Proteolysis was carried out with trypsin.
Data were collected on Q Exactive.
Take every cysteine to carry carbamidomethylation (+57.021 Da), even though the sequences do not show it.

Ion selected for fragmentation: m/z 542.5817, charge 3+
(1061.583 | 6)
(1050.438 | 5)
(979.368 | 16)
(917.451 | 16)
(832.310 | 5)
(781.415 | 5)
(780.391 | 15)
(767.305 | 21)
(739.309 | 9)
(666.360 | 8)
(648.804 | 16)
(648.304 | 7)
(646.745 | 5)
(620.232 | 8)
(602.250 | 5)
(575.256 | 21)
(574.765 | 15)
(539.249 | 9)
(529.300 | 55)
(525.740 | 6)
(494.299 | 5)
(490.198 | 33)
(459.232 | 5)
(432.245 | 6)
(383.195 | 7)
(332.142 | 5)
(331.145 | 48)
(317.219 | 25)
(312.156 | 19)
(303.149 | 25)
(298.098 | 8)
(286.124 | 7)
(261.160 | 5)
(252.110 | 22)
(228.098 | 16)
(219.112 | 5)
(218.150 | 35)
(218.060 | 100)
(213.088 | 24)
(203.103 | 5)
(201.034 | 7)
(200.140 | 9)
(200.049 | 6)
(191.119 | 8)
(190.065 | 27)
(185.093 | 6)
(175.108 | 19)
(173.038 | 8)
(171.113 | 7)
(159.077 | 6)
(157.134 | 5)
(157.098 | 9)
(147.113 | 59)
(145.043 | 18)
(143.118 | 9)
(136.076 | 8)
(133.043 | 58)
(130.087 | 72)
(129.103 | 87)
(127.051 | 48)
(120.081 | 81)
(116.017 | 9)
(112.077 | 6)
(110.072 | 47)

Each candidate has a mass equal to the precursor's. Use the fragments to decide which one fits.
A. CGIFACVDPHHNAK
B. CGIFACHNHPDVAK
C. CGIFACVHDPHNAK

B - CGIFACHNHPDVAK. Matching b and y ions: 9 for A, 14 for B and 9 for C.

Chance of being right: 0.99
Peak identities: 147.113 = y1; 218.150 = y2; 317.219 = y3; 432.245 = y4; 529.300 = y5; 666.360 = y6; 780.391 = y7; 917.451 = y8; 459.232 = y8 2+; 539.249 = y9 2+; 574.765 = y10 2+; 648.304 = y11 2+; 218.060 = b2; 331.145 = b3; 129.103 = y1-H2O; 130.087 = y1-NH3; 200.140 = y2-H2O; 200.049 = b2-H2O; 646.745 = b11-NH3 2+; 133.043 = a1; 190.065 = a2; 303.149 = a3; 143.118 = internal GI-CO; 171.113 = internal GI; 185.093 = internal PD-CO; 191.119 = internal FA-CO; 213.088 = internal PD; 219.112 = internal FA; 252.110 = internal HN; 261.160 = internal IF; 298.098 = internal CH; 312.156 = internal PDV; 383.195 = internal PDVA; 110.072 = imm(H); 120.081 = imm(F)